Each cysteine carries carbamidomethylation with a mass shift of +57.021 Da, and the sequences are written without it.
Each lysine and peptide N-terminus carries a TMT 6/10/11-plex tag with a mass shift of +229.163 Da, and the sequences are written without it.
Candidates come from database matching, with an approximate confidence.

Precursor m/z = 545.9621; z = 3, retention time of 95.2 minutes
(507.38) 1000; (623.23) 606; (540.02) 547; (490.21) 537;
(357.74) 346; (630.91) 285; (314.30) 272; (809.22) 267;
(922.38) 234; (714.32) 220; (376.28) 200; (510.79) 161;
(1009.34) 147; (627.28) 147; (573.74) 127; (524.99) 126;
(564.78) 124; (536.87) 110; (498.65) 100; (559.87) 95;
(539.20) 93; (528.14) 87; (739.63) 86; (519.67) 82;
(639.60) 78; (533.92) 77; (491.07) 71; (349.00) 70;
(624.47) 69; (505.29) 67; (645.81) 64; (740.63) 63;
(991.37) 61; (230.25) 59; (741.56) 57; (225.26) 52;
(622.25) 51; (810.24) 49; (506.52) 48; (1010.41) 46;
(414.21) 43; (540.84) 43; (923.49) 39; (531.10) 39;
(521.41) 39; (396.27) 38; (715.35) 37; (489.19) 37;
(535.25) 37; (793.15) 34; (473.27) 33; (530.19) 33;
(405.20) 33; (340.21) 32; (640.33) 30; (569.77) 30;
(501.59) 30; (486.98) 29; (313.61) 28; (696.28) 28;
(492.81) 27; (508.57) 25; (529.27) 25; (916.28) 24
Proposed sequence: MFDWISHNK (confidence 99%)
Elemental formula: C70[13C]8H116N16[15N]2O18S
Theoretical neutral mass: 1634.8645 Da
Precursor error: -0.0 ppm
Bond coverage: 6 of 8
Protein match: Kalirin (Kalrn, A2CG49)
Residues: 304-312
Taxon: Mus musculus
Observed mass: 1634.864 Da
Residues whose order the peaks leave open: M1-D3
Fragment ions:
- y3++, 314.30
- y4++, 357.74
- y1, 376.28
- y5++, 414.21
- y2, 490.21
- y2 13C, 491.07
- y6-NH3++ or y6-H2O++, 498.65
- b6++, 505.29
- y6++, 507.38
- p-H2O+++, 540.02
- y7++ or b7-H2O++, 564.78
- b7++, 573.74
- b3, 623.23
- y3, 627.28
- b8++, 630.91
- y4-H2O, 696.28
- y4, 714.32
- y4 13C, 715.35
- b4, 809.22
- b4 13C, 810.24
- b5, 922.38
- b5 13C, 923.49
- b6-H2O, 991.37
- b6, 1009.34
- b6 13C, 1010.41

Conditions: The sample derives from Mus musculus. The peptides result from digestion with trypsin. The fragments were produced by CID. Low-resolution MS/MS; allow 0.5 m/z on fragment masses.